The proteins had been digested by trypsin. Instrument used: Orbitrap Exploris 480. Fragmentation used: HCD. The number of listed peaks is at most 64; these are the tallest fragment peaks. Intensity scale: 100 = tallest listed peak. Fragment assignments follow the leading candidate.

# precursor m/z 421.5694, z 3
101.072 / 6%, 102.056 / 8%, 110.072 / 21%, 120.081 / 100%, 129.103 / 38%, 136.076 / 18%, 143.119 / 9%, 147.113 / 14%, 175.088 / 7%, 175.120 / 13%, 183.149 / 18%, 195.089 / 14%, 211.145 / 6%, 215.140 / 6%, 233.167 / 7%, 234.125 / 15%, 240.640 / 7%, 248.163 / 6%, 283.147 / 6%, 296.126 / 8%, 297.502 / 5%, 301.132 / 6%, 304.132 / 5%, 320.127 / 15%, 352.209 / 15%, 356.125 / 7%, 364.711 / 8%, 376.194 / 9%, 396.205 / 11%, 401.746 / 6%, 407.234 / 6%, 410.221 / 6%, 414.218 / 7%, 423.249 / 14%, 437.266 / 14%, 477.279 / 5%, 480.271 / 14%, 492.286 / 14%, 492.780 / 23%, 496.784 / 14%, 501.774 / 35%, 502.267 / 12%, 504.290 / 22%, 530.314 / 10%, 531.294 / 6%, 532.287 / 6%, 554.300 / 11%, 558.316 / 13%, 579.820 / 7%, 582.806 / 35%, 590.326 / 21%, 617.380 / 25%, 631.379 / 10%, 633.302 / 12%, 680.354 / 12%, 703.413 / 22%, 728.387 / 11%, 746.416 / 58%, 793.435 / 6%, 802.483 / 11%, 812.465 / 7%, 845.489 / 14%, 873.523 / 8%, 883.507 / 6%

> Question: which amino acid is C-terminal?
K = lysine.

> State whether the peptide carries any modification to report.
No modifications to list.

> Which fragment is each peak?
{"101.072": "immonium Q", "102.056": "immonium E", "120.081": "immonium F", "129.103": "y1-H2O+", "147.113": "y1+", "234.125": "a2+", "248.163": "y2+", "352.209": "y6++", "401.746": "y7++", "437.266": "y8++", "492.286": "y9-H2O++", "492.780": "y9-NH3++", "590.326": "y5+", "703.413": "y6+", "802.483": "y7+", "873.523": "y8+"}

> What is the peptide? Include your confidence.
{"NFQAVIGRETK": 0.99}
Probably co-isolated: VGDFVEIKNSR/3 at m/z 421.90, with y1+ 175.120, y3+ 376.194, y4+ 504.290, y5+ 617.380, y6+ 746.416, y7+ 845.489